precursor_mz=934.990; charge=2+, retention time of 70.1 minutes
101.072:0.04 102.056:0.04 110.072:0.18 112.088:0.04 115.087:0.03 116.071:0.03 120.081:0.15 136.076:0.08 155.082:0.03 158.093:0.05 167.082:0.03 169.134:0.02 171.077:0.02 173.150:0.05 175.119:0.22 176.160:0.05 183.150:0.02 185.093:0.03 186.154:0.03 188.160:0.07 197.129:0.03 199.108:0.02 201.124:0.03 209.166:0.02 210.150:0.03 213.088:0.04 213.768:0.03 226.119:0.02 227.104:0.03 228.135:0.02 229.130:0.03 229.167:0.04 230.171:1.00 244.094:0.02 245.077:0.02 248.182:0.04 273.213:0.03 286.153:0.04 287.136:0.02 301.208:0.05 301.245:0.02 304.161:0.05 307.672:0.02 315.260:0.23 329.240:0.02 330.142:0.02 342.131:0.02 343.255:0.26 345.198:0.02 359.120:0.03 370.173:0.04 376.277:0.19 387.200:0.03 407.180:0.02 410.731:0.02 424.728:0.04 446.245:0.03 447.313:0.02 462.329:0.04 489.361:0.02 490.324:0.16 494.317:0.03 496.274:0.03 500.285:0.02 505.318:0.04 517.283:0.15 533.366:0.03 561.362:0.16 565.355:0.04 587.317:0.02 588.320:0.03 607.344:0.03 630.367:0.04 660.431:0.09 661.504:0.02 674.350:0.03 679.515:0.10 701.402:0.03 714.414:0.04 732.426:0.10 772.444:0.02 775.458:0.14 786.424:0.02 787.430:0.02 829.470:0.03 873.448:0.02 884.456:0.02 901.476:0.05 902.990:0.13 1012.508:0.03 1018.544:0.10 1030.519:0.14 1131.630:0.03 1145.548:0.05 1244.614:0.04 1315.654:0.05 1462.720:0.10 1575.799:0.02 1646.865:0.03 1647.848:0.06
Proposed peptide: [TMT6plex]-IFAVDENLSSIM[Oxidation]ER, probability 0.99
Modifications: a TMT 6/10/11-plex tag on the N-terminus and oxidation on M12
Monoisotopic mass: 1867.9553 Da
Intensity explained: 57%
Bond coverage: 9 of 13
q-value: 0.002
Residues the ladder does not order: E6-N7, S9-M12
Assignments:
- Imm-E, 102.056
- Imm-R-NH3, 112.088
- Imm-F, 120.081
- y1-NH3, 158.093
- y1, 175.119
- intact tag, 230.171
- y2-H2O, 286.153
- y2-NH3, 287.136
- y2, 304.161
- a1, 315.260
- b1, 343.255
- int. DEN, 359.120
- y3-CH4SO, 387.200
- a2, 462.329
- b2, 490.324
- y4-CH4SO, 500.285
- a3, 533.366
- b3, 561.362
- y5-CH4SO, 587.317
- b4, 660.431
- y6-CH4SO, 674.350
- b5, 775.458
- y7-CH4SO, 787.430
- y8-CH4SO, 901.476
- precursor-CH4SO++, 902.990
- b7, 1018.544
- y9-CH4SO, 1030.519
- b8, 1131.630
- y10-CH4SO, 1145.548
- y11-CH4SO, 1244.614
- y12-CH4SO, 1315.654
- y13-CH4SO, 1462.720

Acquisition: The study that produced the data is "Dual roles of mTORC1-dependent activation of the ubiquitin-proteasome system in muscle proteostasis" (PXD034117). Source species: Mus musculus. Conditions of this sample: material: skeletal muscle. Proteins were cut into peptides with trypsin. What were the spectra measured on? Q Exactive HF.